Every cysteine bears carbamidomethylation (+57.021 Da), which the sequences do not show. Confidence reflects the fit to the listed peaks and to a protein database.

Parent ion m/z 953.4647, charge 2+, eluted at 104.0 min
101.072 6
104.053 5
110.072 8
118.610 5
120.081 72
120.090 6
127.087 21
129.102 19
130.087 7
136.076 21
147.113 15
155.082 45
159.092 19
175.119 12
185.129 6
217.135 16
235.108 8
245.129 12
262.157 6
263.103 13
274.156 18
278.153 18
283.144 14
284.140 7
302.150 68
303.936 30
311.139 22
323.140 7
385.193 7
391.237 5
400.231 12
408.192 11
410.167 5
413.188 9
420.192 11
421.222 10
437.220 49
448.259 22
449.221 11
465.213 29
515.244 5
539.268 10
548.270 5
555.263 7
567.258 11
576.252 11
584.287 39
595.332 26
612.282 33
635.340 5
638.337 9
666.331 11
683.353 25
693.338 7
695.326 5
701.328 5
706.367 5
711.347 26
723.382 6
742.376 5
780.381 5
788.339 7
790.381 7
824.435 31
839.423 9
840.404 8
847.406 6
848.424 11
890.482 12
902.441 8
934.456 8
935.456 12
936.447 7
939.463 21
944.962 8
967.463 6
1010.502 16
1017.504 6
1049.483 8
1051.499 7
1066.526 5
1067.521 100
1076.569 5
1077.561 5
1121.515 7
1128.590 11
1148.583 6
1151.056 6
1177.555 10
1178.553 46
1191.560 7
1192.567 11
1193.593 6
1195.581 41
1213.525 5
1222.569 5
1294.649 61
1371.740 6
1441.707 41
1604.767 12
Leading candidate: GPFYFVQGADTQFGLMK
Chance of being right: 99%
Modifications: none | Elemental formula: C90H128N20O24S | Theoretical neutral mass: 1904.9131 Da | Error: +0.9 ppm | Matched intensity: 70% | Organism: Mus musculus | Precursor neutral mass: 1904.915 Da | Residues whose order the peaks leave open: G1-P2
Peak annotations: y1 = 147.113 | y2 = 278.153 | y3 = 391.237 | y4 = 448.259 | y5 = 595.332 | y6 = 723.382 | y7 = 824.435 | y8 = 939.463 | y9 = 1010.502 | y10 = 1067.521 | y11 = 1195.581 | y12 = 1294.649 | y13 = 1441.707 | y14 = 1604.767 | b2 = 155.082 | b3 = 302.150 | b4 = 465.213 | b5 = 612.282 | b6 = 711.347 | b9 = 967.463 | y1-H2O = 129.102 | y1-NH3 = 130.087 | y6-NH3 = 706.367 | y11-H2O = 1177.555 | y11-NH3 = 1178.553 | b3-H2O = 284.140 | b6-H2O = 693.338 | a2 = 127.087 | a3 = 274.156 | a4 = 437.220 | a5 = 584.287 | a6 = 683.353 | precursor-NH3++ = 944.962 | internal PF-CO = 217.135 | internal PF = 245.129 | internal FY-CO = 283.144 | internal FY = 311.139 | internal PFY = 408.192 | internal FGLM = 449.221 | internal PFYF = 555.263 | immonium Q = 101.072 | immonium M = 104.053 | immonium F = 120.081 | immonium Y = 136.076

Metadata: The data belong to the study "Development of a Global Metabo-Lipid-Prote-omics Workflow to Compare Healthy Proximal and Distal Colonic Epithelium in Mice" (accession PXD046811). The sample was sourced from Mus musculus. The sample: genotype: wild type; health: healthy. Protein digestion was performed with trypsin. Spectra were recorded on Q Exactive HF-X using HCD fragmentation.